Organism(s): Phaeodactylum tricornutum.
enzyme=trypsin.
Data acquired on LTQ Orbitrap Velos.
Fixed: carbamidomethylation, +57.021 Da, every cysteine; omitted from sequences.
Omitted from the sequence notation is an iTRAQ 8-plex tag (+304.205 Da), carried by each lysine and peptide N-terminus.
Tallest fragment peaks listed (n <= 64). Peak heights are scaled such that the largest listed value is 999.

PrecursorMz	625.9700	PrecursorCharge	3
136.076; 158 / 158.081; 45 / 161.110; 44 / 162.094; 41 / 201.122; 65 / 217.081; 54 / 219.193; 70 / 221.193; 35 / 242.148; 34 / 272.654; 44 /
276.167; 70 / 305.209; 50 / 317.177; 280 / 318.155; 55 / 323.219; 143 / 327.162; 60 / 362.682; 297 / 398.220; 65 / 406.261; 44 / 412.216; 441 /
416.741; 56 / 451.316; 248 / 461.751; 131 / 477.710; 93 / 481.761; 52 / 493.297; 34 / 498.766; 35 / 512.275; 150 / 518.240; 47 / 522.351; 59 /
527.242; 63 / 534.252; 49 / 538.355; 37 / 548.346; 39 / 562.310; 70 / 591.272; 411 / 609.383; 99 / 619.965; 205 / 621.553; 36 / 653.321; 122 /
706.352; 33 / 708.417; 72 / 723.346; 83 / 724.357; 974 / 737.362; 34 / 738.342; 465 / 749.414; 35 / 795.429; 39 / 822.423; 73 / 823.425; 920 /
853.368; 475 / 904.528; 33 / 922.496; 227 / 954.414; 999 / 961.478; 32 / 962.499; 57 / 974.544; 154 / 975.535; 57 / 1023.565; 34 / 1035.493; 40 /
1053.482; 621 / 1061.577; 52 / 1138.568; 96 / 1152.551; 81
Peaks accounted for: 276.17 = y2; 534.25 = y4; 591.27 = y5; 738.34 = y6; 853.37 = y7; 954.41 = y8; 477.71 = y8++; 1053.48 = y9; 527.24 = y9++; 1152.55 = y10; 406.26 = b1; 493.30 = b2; 653.32 = b3; 724.36 = b4; 823.43 = b5; 922.50 = b6; 1138.57 = b8; 518.24 = y9-H2O++; 706.35 = b4-H2O; 795.43 = a5; 619.97 = parent-H2O+++; 201.12 = int VT; 217.08 = int TD
Hits:
* TSCAVVTDFGEETR: 99%
PTMs: only the fixed ones | Elemental formula: C71[13C]7H126N21[15N]O29S | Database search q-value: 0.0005 | Protein: 40S ribosomal protein S12 (PTTT1_LOCUS1961, A0A8J9SUL4) | Position in protein: 85-98 | Stretches of unproven order: T13-R14